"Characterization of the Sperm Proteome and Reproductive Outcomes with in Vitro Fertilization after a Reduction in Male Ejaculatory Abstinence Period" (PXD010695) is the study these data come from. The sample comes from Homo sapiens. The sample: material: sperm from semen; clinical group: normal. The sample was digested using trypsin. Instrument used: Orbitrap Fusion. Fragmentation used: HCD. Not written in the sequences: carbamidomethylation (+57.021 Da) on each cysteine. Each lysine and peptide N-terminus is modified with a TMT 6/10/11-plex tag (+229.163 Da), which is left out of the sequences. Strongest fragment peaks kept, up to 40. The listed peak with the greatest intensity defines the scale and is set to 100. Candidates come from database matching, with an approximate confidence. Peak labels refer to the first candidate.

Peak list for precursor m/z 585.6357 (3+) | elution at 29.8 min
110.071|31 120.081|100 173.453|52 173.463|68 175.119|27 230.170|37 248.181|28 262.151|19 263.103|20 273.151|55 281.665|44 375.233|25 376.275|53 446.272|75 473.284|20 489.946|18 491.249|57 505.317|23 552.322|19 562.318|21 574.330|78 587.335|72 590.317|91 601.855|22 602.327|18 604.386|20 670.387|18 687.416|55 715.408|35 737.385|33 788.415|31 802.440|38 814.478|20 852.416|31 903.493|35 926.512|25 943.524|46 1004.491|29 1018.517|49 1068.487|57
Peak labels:
* 175.119 = y1
* 262.151 = y2
* 375.233 = y3
* 446.272 = y4
* 574.330 = y5
* 687.416 = y6
* 802.440 = y7
* 903.493 = y8
* 1018.517 = y9
* 491.249 = b2
* 590.317 = b3
* 737.385 = b4
* 852.416 = b5
* 1068.487 = b7
* 670.387 = y6-NH3
* 788.415 = b5-CH4SO
* 1004.491 = b7-CH4SO
* 562.318 = a3
* 263.103 = internal-FD
* 120.081 = imm(F)
* 230.170 = whole tag
Top candidate: M[+15.9949]NVFDTDLQALSR (0.99)
Mods: oxidation on M1
Molecular formula: C72[13C]4H124N19[15N]O25S
Cleavages seen: 11 of 12
Source protein: Sarcoplasmic/endoplasmic reticulum calcium ATPase 3 (ATP2A3, Q93084)
Species: Homo sapiens
Order taken from the database: M1-N2